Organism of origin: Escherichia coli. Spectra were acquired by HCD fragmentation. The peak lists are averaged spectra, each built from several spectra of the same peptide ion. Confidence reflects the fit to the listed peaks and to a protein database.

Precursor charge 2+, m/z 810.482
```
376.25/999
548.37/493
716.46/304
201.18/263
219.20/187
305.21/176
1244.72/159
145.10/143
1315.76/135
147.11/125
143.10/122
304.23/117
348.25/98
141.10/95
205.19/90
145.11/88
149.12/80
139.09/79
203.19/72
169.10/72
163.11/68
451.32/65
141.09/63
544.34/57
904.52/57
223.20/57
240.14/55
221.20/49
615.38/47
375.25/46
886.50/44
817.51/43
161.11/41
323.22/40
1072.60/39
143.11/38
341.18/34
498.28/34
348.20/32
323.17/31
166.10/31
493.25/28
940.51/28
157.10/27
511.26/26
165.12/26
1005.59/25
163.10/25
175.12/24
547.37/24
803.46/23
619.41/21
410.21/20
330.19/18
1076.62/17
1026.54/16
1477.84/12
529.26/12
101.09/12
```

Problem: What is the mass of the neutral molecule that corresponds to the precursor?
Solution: 1618.949 Da, from (m/z − 1.00728) × 2.

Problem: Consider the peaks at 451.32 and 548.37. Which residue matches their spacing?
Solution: Difference 97.05, in line with proline (P) (residue mass 97.05).

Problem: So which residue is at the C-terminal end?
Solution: K, lysine.

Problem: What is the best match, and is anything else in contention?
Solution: [+304.2054]-APAATSTPAPK[+304.2054]
How sure: 99%

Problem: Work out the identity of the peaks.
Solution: {"141.10": "int PA-28", "169.10": "int PA", "240.14": "int PAA", "305.21": "cleaved tag", "341.18": "int PAAT", "348.25": "a1", "376.25": "b1", "451.32": "y1", "529.26": "int PAATST", "544.34": "b3", "548.37": "y2", "615.38": "b4", "619.41": "y3", "716.46": "y4", "803.46": "b6", "817.51": "y5", "886.50": "b7-18", "1005.59": "y7", "1072.60": "b9", "1076.62": "y8", "1244.72": "y10"}